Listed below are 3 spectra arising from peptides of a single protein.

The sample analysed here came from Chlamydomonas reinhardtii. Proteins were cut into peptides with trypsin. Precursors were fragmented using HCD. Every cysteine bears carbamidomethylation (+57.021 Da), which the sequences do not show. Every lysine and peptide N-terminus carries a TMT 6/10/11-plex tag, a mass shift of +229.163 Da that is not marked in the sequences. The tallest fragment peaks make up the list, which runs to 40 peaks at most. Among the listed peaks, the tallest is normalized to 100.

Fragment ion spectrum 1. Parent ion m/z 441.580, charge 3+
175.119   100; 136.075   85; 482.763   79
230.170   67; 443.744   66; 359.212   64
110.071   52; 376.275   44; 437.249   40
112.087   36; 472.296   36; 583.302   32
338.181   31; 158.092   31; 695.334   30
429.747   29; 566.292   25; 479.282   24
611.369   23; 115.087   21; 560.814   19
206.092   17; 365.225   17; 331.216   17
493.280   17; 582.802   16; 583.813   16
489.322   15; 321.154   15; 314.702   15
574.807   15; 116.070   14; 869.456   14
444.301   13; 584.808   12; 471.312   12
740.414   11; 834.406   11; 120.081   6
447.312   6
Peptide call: ELREEVYR [0.99]
Ions assigned: y_1 (175.119), y_2 (338.181), y_3 (437.249), y_4 (566.292), y_5 (695.334), y_7^2+ (482.763), b_1 (359.212), b_2 (472.296), b_3^2+ (314.702), b_5^2+ (443.744), b_6^2+ (493.280), b_7^2+ (574.807), y_1-NH3 (158.092), y_2-NH3 (321.154), y_6-NH3 (834.406), b_3-NH3 (611.369), b_4-NH3 (740.414), b_5-NH3 (869.456), a_1 (331.216), a_2 (444.301), imm R-NH3 (112.087), imm Y (136.075), whole tag (230.170)

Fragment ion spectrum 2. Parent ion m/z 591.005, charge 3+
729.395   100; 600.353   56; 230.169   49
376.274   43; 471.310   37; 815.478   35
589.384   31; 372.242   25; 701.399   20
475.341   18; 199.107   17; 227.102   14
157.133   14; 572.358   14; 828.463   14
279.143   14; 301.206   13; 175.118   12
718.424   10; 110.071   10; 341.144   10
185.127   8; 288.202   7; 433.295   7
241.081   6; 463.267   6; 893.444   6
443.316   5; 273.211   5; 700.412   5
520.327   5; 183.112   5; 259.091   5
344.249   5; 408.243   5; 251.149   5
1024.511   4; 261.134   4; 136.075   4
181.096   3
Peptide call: AAVEEVQPENVK [0.99]
Ions assigned: y_1 (376.274), y_2 (475.341), y_3 (589.384), y_4 (718.424), y_5 (815.478), y_5^2+ (408.243), b_1 (301.206), b_2 (372.242), b_3 (471.310), b_4 (600.353), b_5 (729.395), b_6 (828.463), y_3-NH3 (572.358), y_4-H2O (700.412), y_4-NH3 (701.399), y_6-H2O^2+ (463.267), a_1 (273.211), a_2 (344.249), a_3 (443.316), PE-CO internal (199.107), PE internal (227.102), EE-H2O internal (241.081), EE internal (259.091), PEN internal (341.144), whole tag (230.169)

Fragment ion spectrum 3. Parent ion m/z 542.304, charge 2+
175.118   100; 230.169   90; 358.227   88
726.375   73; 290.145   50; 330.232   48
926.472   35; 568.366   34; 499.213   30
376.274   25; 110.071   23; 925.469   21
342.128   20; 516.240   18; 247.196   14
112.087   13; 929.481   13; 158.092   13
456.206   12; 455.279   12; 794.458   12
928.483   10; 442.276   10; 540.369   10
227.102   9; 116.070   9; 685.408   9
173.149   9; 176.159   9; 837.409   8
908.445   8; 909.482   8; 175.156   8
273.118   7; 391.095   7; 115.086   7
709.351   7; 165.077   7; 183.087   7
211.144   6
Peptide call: QPLPEDR [0.98]
Ions assigned: y_1 (175.118), y_2 (290.145), y_4 (516.240), y_6 (726.375), b_1 (358.227), b_2 (455.279), b_3 (568.366), b_5 (794.458), b_6 (909.482), y_1-NH3 (158.092), y_2-NH3 (273.118), y_4-NH3 (499.213), y_6-NH3 (709.351), a_1 (330.232), a_3 (540.369), PL internal (211.144), PE internal (227.102), PED internal (342.128), imm R-NH3 (112.087), whole tag (230.169)

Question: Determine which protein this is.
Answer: oligopeptidase A (CHLRE_13g572900v5, A0A2K3CZT0).

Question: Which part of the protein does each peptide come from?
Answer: AAVEEVQPENVK (169-180), ELREEVYR (322-329), QPLPEDR (678-684).

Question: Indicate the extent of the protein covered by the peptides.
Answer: In residues: 27 of 778, or 3%.